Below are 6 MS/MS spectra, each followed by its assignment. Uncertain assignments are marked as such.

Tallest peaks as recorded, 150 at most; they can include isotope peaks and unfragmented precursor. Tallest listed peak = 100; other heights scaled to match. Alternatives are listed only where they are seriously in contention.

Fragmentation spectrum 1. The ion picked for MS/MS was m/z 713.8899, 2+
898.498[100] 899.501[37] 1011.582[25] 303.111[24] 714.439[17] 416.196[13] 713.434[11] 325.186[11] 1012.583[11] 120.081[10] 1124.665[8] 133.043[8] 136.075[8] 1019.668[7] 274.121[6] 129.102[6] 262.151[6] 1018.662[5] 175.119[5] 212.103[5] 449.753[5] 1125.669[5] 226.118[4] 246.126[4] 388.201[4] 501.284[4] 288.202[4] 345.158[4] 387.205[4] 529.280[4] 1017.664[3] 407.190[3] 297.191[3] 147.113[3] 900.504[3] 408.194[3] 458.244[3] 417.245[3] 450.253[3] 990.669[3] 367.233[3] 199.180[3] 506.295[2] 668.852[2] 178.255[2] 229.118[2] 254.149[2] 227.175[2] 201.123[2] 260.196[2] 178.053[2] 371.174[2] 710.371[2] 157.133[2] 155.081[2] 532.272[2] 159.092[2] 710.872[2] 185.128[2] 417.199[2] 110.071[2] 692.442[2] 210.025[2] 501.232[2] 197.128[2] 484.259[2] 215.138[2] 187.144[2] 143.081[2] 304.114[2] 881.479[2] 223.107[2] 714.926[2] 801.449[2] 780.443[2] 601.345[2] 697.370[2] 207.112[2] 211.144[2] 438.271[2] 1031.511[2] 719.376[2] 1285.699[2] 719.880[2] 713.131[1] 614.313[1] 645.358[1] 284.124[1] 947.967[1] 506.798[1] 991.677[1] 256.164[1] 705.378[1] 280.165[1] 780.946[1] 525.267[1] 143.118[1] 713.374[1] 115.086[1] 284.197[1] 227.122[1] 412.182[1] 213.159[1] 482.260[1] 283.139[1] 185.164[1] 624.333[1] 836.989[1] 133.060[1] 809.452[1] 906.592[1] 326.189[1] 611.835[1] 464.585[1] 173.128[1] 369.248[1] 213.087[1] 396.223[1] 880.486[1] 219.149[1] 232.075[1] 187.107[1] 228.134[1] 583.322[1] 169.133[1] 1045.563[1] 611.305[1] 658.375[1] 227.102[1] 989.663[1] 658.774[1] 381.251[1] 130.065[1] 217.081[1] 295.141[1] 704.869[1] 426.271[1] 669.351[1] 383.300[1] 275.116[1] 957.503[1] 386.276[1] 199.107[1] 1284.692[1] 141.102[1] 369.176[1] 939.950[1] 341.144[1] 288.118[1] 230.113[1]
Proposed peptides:
  AAC(cam)LLPK(fo)LDELR, probability 0.90
Ions assigned:
- a2, 115.09
- imm(C(cam)), 133.04
- b2, 143.08
- y1, 175.12
- internal-LL-CO, 199.18
- internal-LD-CO, 201.12
- internal-LP, 211.14
- internal-LL, 227.18
- internal-LD, 229.12
- internal-AC(cam), 232.08
- internal-C(cam)L-CO, 246.13
- internal-PK(fo), 254.15
- internal-C(cam)L, 274.12
- a3, 275.12
- y2, 288.20
- b3, 303.11
- b3 isotope, 304.11
- internal-AC(cam)L, 345.16
- internal-LPK(fo), 367.23
- internal-C(cam)LL, 387.21
- a4, 388.20
- b4, 416.20
- b4 isotope, 417.20
- y3, 417.25
- y7^2, 449.75
- y7^2 isotope, 450.25
- internal-AC(cam)LL, 458.24
- internal-PK(fo)LD, 482.26
- internal-C(cam)LLP, 484.26
- a5, 501.28
- y8^2, 506.30
- y8^2 isotope, 506.80
- b5, 529.28
- y4, 532.27
- internal-PK(fo)LDE, 611.31
- y5, 645.36
- precursor-NH3^2, 705.38
- y6, 801.45
- y7-H2O, 880.49
- y7-NH3, 881.48
- y7, 898.50
- y7 isotope, 899.50
- y7 2nd isotope, 900.50
- y8, 1011.58
- y8 isotope, 1012.58
- y9, 1124.67
- y9 isotope, 1125.67
- y10, 1284.69

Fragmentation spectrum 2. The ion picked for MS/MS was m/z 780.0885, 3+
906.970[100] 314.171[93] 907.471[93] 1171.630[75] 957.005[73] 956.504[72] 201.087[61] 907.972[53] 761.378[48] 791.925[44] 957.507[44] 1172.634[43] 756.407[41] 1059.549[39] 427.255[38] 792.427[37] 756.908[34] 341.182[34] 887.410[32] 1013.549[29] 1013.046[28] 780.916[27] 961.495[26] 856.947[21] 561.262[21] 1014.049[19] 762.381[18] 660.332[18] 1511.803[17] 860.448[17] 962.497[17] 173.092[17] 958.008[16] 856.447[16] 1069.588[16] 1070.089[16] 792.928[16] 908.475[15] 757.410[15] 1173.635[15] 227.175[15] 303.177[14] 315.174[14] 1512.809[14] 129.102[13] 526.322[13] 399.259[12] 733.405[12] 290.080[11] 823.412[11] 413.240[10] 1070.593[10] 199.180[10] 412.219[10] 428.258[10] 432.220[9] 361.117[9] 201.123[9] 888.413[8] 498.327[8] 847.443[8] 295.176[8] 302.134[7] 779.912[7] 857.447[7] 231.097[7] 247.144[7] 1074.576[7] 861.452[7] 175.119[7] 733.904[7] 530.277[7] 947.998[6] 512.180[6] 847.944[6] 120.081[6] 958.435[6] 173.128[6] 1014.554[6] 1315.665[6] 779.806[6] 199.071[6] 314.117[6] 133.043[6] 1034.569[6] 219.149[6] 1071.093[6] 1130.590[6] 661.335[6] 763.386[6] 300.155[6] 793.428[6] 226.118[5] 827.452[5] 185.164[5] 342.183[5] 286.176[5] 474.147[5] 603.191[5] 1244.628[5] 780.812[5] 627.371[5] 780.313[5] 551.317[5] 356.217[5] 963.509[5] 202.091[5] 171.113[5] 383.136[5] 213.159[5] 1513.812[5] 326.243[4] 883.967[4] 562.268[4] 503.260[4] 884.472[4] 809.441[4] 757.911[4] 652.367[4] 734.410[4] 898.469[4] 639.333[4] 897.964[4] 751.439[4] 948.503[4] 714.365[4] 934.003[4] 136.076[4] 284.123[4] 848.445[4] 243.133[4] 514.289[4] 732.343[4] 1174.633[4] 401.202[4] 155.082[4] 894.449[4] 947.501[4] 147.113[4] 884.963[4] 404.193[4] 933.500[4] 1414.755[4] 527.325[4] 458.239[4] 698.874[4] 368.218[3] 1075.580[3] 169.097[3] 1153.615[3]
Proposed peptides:
  AELLVTEAPS(fo)KPITVTVEEQR, probability 0.90
Ions assigned:
- internal-AP, 169.10
- a2, 173.09
- internal-VT-CO, 173.13
- y1, 175.12
- internal-LV-CO, 185.16
- internal-LL-CO, 199.18
- b2, 201.09
- internal-VT, 201.12
- b2 isotope, 202.09
- internal-LV, 213.16
- internal-LL, 227.18
- internal-TE, 231.10
- internal-EL, 243.13
- internal-APS(fo), 284.12
- a3, 286.18
- internal-TEA, 302.13
- y2, 303.18
- b3, 314.17
- b3 isotope, 315.17
- internal-LLV, 326.24
- internal-PS(fo)K, 341.18
- internal-PS(fo)K isotope, 342.18
- internal-ELL, 356.22
- a4, 399.26
- internal-VTEA, 401.20
- internal-APS(fo)K, 412.22
- b4, 427.26
- b4 isotope, 428.26
- y3, 432.22
- a5, 498.33
- b5, 526.32
- b5 isotope, 527.33
- internal-PS(fo)KPI, 551.32
- y4, 561.26
- y4 isotope, 562.27
- b6, 627.37
- internal-PS(fo)KPIT, 652.37
- y5, 660.33
- y5 isotope, 661.34
- y12-H2O^2, 698.87
- b7, 756.41
- b7 isotope, 757.41
- y6, 761.38
- y6 isotope, 762.38
- y6 2nd isotope, 763.39
- y14^2, 791.93
- y14^2 isotope, 792.43
- y14^2 2nd isotope, 792.93
- y14^2 3rd isotope, 793.43
- b8-H2O, 809.44
- b8, 827.45
- y15-H2O^2, 847.44
- y15-H2O^2 isotope, 847.94
- y15-H2O^2 2nd isotope, 848.45
- y15^2, 856.45
- y15^2 isotope, 856.95
- y15^2 2nd isotope, 857.45
- y7, 860.45
- y7 isotope, 861.45
- y16-H2O^2, 897.96
- y16-H2O^2 isotope, 898.47
- y16^2, 906.97
- y16^2 isotope, 907.47
- y16^2 2nd isotope, 907.97
- y16^2 3rd isotope, 908.48
- y17-H2O^2, 947.50
- y17-NH3^2, 948.00
- y17-NH3^2 isotope, 948.50
- y17^2, 956.50
- y17^2 isotope, 957.01
- y17^2 2nd isotope, 957.51
- y17^2 3rd isotope, 958.01
- y8, 961.50
- y8 isotope, 962.50
- y18^2, 1013.05
- y18^2 isotope, 1013.55
- y18^2 2nd isotope, 1014.05
- y18^2 3rd isotope, 1014.55
- y19^2, 1069.59
- y19^2 isotope, 1070.09
- y19^2 2nd isotope, 1070.59
- y19^2 3rd isotope, 1071.09
- y9, 1074.58
- y9 isotope, 1075.58
- y10-H2O, 1153.62
- y10, 1171.63
- y10 isotope, 1172.63
- y10 2nd isotope, 1173.64
- y10 3rd isotope, 1174.63
- y12, 1414.76
- y13, 1511.80
- y13 isotope, 1512.81
- y13 2nd isotope, 1513.81

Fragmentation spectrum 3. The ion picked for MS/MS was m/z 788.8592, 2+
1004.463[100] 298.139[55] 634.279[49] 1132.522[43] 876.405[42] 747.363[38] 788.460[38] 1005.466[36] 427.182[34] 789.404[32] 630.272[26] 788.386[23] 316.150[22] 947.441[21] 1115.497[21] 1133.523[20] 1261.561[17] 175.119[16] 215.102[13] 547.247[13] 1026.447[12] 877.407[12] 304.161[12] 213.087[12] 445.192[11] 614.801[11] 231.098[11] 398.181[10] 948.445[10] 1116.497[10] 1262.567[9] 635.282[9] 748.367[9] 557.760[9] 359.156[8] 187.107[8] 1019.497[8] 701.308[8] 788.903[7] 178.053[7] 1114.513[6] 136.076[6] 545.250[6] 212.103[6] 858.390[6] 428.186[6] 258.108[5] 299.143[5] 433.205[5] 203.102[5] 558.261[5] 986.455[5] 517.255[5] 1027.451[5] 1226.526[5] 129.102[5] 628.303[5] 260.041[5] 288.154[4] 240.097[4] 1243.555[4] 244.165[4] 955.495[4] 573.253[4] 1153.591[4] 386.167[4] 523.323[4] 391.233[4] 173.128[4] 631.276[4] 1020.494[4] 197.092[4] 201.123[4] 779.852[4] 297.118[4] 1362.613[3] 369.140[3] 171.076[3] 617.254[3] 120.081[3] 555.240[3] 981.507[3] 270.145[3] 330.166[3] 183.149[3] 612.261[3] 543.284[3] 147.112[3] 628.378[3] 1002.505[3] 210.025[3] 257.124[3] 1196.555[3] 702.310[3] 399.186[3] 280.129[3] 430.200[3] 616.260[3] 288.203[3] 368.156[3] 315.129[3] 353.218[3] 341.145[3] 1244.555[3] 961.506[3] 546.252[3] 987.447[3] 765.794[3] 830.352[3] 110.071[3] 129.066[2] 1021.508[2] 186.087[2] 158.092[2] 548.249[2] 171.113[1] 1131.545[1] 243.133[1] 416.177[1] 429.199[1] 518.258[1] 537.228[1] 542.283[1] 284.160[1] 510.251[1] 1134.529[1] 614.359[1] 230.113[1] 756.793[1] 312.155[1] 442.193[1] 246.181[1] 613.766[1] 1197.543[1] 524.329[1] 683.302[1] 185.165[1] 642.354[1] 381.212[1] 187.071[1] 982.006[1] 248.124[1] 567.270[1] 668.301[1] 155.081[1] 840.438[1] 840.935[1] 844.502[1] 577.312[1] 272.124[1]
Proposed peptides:
  (fo)-SVTEQGAELSNEER, probability 0.80
  S(fo)VTEQGAELSNEER, probability 0.10
Ions assigned (top candidate):
- internal-GA, 129.07
- y1-NH3, 158.09
- internal-VT-CO, 173.13
- y1, 175.12
- internal-QG, 186.09
- a2, 187.11
- b2-H2O, 197.09
- internal-VT, 201.12
- internal-TE-CO, 203.10
- internal-TE-H2O, 213.09
- b2, 215.10
- internal-EQ-CO, 230.11
- internal-TE, 231.10
- internal-EQ-H2O, 240.10
- internal-EL, 243.13
- internal-QGA, 257.12
- internal-EQ, 258.11
- a3, 288.15
- internal-EQG-H2O, 297.12
- b3-H2O, 298.14
- b3-H2O isotope, 299.14
- y2, 304.16
- internal-VTE-H2O, 312.16
- internal-EQG, 315.13
- b3, 316.15
- internal-VTE, 330.17
- internal-TEQ-H2O, 341.15
- internal-TEQ, 359.16
- internal-EQGA, 386.17
- y3-NH3, 416.18
- b4-H2O, 427.18
- b4-H2O isotope, 428.19
- y3, 433.21
- b4, 445.19
- y4, 547.25
- y4 isotope, 548.25
- b5-H2O, 555.24
- y10-H2O^2, 557.76
- y10-H2O^2 isotope, 558.26
- b5, 573.25
- b6-H2O, 612.26
- y5-NH3, 617.25
- b6, 630.27
- b6 isotope, 631.28
- y5, 634.28
- y5 isotope, 635.28
- b7-H2O, 683.30
- b7, 701.31
- b7 isotope, 702.31
- y6, 747.36
- y6 isotope, 748.37
- precursor-H2O^2, 779.85
- b8, 830.35
- y7-H2O, 858.39
- y7, 876.41
- y7 isotope, 877.41
- y8, 947.44
- y8 isotope, 948.45
- y9-H2O, 986.46
- y9, 1004.46
- y9 isotope, 1005.47
- y10-H2O, 1114.51
- y10-NH3, 1115.50
- y10-NH3 isotope, 1116.50
- y10, 1132.52
- y10 isotope, 1133.52
- y10 2nd isotope, 1134.53
- y11-H2O, 1243.56
- y11-H2O isotope, 1244.56
- y11, 1261.56
- y11 isotope, 1262.57
- y12, 1362.61

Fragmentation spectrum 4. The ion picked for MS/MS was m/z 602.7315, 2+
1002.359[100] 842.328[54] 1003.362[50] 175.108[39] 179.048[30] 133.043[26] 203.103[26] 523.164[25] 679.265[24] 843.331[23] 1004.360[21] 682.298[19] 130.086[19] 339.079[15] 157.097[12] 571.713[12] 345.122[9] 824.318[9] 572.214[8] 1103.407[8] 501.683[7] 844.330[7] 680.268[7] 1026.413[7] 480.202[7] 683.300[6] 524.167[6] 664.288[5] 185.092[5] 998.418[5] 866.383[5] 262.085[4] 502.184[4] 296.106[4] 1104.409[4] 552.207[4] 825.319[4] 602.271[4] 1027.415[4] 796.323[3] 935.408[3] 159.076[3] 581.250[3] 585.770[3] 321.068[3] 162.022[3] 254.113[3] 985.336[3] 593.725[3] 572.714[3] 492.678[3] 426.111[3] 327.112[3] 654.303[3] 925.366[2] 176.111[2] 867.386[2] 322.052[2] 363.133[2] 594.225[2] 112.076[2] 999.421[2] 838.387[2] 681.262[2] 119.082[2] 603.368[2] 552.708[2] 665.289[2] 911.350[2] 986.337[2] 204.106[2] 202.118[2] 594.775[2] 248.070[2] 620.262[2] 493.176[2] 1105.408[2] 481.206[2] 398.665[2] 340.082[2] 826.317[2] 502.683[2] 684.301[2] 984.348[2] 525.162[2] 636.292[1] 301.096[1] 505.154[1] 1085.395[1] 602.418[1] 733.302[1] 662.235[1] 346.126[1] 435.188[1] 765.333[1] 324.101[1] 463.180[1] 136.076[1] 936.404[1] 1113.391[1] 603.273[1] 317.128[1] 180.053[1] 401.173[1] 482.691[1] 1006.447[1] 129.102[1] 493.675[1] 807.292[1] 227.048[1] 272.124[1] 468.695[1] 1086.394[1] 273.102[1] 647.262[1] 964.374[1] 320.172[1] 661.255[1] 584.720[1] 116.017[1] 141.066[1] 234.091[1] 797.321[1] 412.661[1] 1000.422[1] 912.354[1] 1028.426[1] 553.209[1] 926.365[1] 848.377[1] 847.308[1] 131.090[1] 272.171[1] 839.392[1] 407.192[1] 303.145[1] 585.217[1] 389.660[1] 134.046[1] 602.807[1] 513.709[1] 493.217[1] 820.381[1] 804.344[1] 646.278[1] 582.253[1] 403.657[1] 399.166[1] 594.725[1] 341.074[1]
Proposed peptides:
  TTC(cam)YRPSC(cam)C(cam), probability 0.99
Ions assigned:
- imm(C(cam)), 133.04
- imm(C(cam)) isotope, 134.05
- imm(Y), 136.08
- a2, 175.11
- a2 isotope, 176.11
- y1, 179.05
- y1 isotope, 180.05
- b2-H2O, 185.09
- b2, 203.10
- b2 isotope, 204.11
- internal-TC(cam)-CO, 234.09
- internal-SC(cam), 248.07
- internal-TC(cam), 262.09
- internal-C(cam)Y-CO, 296.11
- internal-YR, 320.17
- y2-H2O, 321.07
- internal-C(cam)Y, 324.10
- y2, 339.08
- y2 isotope, 340.08
- b3-H2O, 345.12
- b3-H2O isotope, 346.13
- b3, 363.13
- y6-H2O^2, 412.66
- y3, 426.11
- internal-C(cam)YR, 480.20
- internal-C(cam)YR isotope, 481.21
- y7-H2O^2, 492.68
- y7-H2O^2 isotope, 493.18
- y7-H2O^2 2nd isotope, 493.68
- y7^2, 501.68
- y7^2 isotope, 502.18
- y7^2 2nd isotope, 502.68
- y4-H2O, 505.15
- b8^2, 513.71
- y4, 523.16
- y4 isotope, 524.17
- y8^2, 552.21
- y8^2 isotope, 552.71
- y8^2 2nd isotope, 553.21
- internal-TC(cam)YR, 581.25
- internal-TC(cam)YR isotope, 582.25
- precursor-H2O^2, 593.73
- precursor-H2O^2 isotope, 594.23
- precursor-H2O^2 2nd isotope, 594.73
- a5, 654.30
- y5-H2O, 661.26
- y5-NH3, 662.24
- b5-H2O, 664.29
- b5-H2O isotope, 665.29
- y5, 679.27
- y5 isotope, 680.27
- b5, 682.30
- b5 isotope, 683.30
- b5 2nd isotope, 684.30
- y6-H2O, 824.32
- y6-H2O isotope, 825.32
- y6-H2O 2nd isotope, 826.32
- a7, 838.39
- a7 isotope, 839.39
- y6, 842.33
- y6 isotope, 843.33
- y6 2nd isotope, 844.33
- b7-H2O, 848.38
- b7, 866.38
- b7 isotope, 867.39
- y7-H2O, 984.35
- y7-NH3, 985.34
- y7-NH3 isotope, 986.34
- a8, 998.42
- a8 isotope, 999.42
- a8 2nd isotope, 1000.42
- y7, 1002.36
- y7 isotope, 1003.36
- y7 2nd isotope, 1004.36
- b8, 1026.41
- b8 isotope, 1027.42
- b8 2nd isotope, 1028.43
- y8-H2O, 1085.40
- y8-H2O isotope, 1086.39
- y8, 1103.41
- y8 isotope, 1104.41
- y8 2nd isotope, 1105.41

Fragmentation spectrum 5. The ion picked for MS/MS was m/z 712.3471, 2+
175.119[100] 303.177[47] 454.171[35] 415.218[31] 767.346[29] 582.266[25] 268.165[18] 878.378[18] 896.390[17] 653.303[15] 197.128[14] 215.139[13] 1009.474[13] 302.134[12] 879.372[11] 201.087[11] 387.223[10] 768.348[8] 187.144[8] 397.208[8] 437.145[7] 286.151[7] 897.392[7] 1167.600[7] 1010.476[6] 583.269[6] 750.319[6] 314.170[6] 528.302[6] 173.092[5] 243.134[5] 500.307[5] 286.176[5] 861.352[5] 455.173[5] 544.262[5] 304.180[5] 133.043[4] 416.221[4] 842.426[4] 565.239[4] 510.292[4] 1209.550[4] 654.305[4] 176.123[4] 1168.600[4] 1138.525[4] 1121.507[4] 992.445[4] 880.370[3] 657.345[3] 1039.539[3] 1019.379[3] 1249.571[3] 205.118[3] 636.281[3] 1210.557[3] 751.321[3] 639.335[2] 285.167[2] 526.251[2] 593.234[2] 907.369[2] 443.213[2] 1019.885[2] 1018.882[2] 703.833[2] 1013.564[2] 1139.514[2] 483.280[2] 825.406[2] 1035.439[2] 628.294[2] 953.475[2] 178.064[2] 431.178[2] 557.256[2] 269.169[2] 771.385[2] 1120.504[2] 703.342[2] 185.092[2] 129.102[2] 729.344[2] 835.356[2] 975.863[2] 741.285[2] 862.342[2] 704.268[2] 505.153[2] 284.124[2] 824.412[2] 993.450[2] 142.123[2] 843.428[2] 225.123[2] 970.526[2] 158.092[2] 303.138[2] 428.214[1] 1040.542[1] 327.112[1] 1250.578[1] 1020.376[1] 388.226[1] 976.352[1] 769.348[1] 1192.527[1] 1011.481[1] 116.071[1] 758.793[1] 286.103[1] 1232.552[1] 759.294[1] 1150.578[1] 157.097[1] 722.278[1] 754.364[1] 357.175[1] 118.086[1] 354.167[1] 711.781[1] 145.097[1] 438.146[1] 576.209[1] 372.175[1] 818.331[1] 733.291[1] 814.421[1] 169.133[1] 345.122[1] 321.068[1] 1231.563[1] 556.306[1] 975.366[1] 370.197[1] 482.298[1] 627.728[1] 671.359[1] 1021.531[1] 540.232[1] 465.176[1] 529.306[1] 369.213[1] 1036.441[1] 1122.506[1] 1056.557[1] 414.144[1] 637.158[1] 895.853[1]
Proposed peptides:
  LTAEIENAKC(triox)QR, probability 0.90
Ions assigned:
- internal-TA-CO, 145.10
- y1-NH3, 158.09
- internal-TA, 173.09
- y1, 175.12
- y1 isotope, 176.12
- a2, 187.14
- b2-H2O, 197.13
- internal-AE, 201.09
- b2, 215.14
- internal-EI-H2O, 225.12
- internal-EI, 243.13
- b3-H2O, 268.17
- b3-H2O isotope, 269.17
- internal-TAE-H2O, 284.12
- y2-H2O, 285.17
- y2-NH3, 286.15
- b3, 286.18
- internal-TAE, 302.13
- internal-TAE isotope, 303.14
- y2, 303.18
- y2 isotope, 304.18
- internal-AEI, 314.17
- internal-EIE-H2O, 354.17
- internal-IEN, 357.18
- internal-EIE, 372.18
- a4, 387.22
- a4 isotope, 388.23
- b4-H2O, 397.21
- b4, 415.22
- b4 isotope, 416.22
- internal-IENA, 428.21
- y3-NH3, 437.15
- y3-NH3 isotope, 438.15
- internal-AEIE, 443.21
- y3, 454.17
- y3 isotope, 455.17
- internal-NAKC(triox), 465.18
- a5, 500.31
- b5-H2O, 510.29
- b5, 528.30
- b5 isotope, 529.31
- y4-NH3, 565.24
- y4, 582.27
- y4 isotope, 583.27
- y5-NH3, 636.28
- b6-H2O, 639.34
- y5, 653.30
- y5 isotope, 654.31
- b6, 657.35
- precursor-H2O^2, 703.34
- precursor-NH3^2, 703.83
- y6-NH3, 750.32
- y6-NH3 isotope, 751.32
- b7-NH3, 754.36
- y6, 767.35
- y6 isotope, 768.35
- y6 2nd isotope, 769.35
- b7, 771.39
- b8-H2O, 824.41
- b8-NH3, 825.41
- b8, 842.43
- b8 isotope, 843.43
- y7-H2O, 878.38
- y7, 896.39
- y7 isotope, 897.39
- b9, 970.53
- y8-NH3, 992.45
- y8-NH3 isotope, 993.45
- y8, 1009.47
- y8 isotope, 1010.48
- y8 2nd isotope, 1011.48
- y9-H2O, 1120.50
- b10, 1121.51
- b10 isotope, 1122.51
- y9, 1138.53
- y10-NH3, 1192.53
- y10, 1209.55
- y10 isotope, 1210.56
- b11-H2O, 1231.56
- b11-NH3, 1232.55
- b11, 1249.57
- b11 isotope, 1250.58

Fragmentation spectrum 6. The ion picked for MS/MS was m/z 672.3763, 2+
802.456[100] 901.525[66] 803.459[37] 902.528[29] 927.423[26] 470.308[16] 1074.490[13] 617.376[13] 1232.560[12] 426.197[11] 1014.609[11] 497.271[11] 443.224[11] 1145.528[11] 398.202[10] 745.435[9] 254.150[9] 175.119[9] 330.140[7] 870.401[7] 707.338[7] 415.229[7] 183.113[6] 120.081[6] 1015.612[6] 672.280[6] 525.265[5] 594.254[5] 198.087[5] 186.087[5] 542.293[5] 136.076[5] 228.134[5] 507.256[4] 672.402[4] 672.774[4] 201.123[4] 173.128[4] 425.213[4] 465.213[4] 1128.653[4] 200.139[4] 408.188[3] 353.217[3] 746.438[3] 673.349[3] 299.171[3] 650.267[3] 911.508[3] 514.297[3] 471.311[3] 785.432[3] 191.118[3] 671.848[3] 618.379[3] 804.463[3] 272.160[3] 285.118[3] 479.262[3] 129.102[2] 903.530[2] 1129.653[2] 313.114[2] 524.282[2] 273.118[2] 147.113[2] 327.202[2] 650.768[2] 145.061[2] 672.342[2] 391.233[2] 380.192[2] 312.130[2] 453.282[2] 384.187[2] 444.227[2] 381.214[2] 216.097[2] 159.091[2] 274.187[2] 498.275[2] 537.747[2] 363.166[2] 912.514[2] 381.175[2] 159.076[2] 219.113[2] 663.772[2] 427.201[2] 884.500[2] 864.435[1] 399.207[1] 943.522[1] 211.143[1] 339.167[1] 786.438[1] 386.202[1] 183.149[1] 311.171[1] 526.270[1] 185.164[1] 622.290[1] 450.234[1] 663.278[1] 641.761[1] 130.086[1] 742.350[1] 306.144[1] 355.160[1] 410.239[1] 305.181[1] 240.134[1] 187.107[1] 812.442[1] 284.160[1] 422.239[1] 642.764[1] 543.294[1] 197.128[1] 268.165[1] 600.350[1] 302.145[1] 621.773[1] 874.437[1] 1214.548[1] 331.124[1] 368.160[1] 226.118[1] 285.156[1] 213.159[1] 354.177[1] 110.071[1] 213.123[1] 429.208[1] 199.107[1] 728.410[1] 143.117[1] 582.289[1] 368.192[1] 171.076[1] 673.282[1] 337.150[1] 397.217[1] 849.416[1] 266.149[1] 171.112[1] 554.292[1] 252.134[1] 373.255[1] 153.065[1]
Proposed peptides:
  GSANLVGQFPVVR, probability 0.99
Ions assigned:
- imm(F), 120.08
- b2, 145.06
- internal-SA, 159.08
- y1, 175.12
- internal-LV-CO, 185.16
- internal-AN, 186.09
- internal-PV, 197.13
- b3-H2O, 198.09
- internal-NL-CO, 200.14
- internal-LV, 213.16
- b3, 216.10
- internal-NL, 228.13
- internal-SAN, 273.12
- y2, 274.19
- internal-VGQ, 285.16
- internal-ANL, 299.17
- a4, 302.15
- b4-H2O, 312.13
- b4-NH3, 313.11
- internal-NLV, 327.20
- b4, 330.14
- y3, 373.26
- internal-SANL, 386.20
- a5, 415.23
- b5-H2O, 425.21
- b5-NH3, 426.20
- b5-NH3 isotope, 427.20
- b5, 443.22
- b5 isotope, 444.23
- y4-NH3, 453.28
- y4, 470.31
- y4 isotope, 471.31
- a6, 514.30
- b6-H2O, 524.28
- b6-NH3, 525.27
- b6-NH3 isotope, 526.27
- b6, 542.29
- b6 isotope, 543.29
- b7-NH3, 582.29
- y11^2, 600.35
- y5, 617.38
- y5 isotope, 618.38
- y6-NH3, 728.41
- y6, 745.44
- y6 isotope, 746.44
- y7-NH3, 785.43
- y7-NH3 isotope, 786.44
- y7, 802.46
- y7 isotope, 803.46
- y7 2nd isotope, 804.46
- b9, 874.44
- y8-NH3, 884.50
- y8, 901.53
- y8 isotope, 902.53
- y8 2nd isotope, 903.53
- y9, 1014.61
- y9 isotope, 1015.61
- y10, 1128.65
- y10 isotope, 1129.65

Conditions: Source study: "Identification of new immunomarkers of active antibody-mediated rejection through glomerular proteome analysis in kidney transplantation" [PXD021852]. Taxonomy: Homo sapiens. Fifty glomerular sections laser-microdissected from FFPE biopsies; formalin cross-link reversal, short SDS-PAGE, in-gel trypsin digestion; nanoLC C18 50 cm, 55 min gradient, Orbitrap Fusion Lumos positive DDA HCD; Mascot search, label-free XIC quantification. The protein sample was treated with trypsin for digestion. Tandem mass spectra were obtained on Orbitrap Fusion Lumos.